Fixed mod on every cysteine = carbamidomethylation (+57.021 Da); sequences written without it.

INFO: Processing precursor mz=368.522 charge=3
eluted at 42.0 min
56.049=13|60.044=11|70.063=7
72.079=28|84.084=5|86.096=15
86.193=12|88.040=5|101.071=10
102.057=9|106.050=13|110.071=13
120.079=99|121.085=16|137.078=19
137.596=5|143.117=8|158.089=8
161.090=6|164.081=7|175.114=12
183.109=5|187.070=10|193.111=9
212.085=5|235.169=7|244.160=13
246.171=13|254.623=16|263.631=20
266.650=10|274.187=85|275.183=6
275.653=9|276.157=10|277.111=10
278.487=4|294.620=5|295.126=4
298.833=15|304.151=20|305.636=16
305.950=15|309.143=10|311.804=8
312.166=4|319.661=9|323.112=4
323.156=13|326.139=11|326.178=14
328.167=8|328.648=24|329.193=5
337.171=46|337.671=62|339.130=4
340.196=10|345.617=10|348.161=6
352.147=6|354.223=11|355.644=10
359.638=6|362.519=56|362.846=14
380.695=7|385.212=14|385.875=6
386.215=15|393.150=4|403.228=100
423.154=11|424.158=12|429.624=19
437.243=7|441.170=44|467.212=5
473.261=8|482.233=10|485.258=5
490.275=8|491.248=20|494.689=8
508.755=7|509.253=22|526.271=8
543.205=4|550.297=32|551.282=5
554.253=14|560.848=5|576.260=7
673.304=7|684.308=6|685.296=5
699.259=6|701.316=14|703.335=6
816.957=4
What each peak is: a(1) 60.04 | immonium V 72.08 | immonium L/I 86.10 | immonium D 88.04 | immonium H 110.07 | immonium F 120.08 | y(2)^2 137.60 | y(1)-NH3 158.09 | a(2) 161.09 | y(1) 175.11 | y(3)-H2O^2 193.11 | b(4)-H2O^2 212.09 | y(4)-H2O^2 266.65 | y(2) 274.19 | y(4)^2 275.65 | b(3) 326.14 | precursor-H2O^3 362.52 | precursor-NH3^3 362.85 | y(6)-H2O^2 380.70 | y(3)-H2O 385.21 | y(3) 403.23 | b(4)-H2O 423.15 | b(4) 441.17 | y(8)^2 508.76 | y(4) 550.30 | b(5) 554.25 | b(6) 701.32
Leading candidate: STHDLFEVR, 0.98
Matched intensity: 45%
Bond coverage: 7 of 8
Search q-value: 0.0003
Source protein: Annexin (L484_022108, W9QYY2)
Residues: 114-122
Neutral mass: 1102.544 Da

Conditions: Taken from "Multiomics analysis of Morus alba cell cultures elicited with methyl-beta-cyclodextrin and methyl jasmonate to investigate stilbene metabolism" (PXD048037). Origin (species): Morus alba. The sample: material: suspension culture cells; extract: total protein, phenol extraction, tryptic digest. Peptides were produced with trypsin as the protease. The instrument was 6550 iFunnel Q-TOF LC/MS, and the fragmentation method was CID.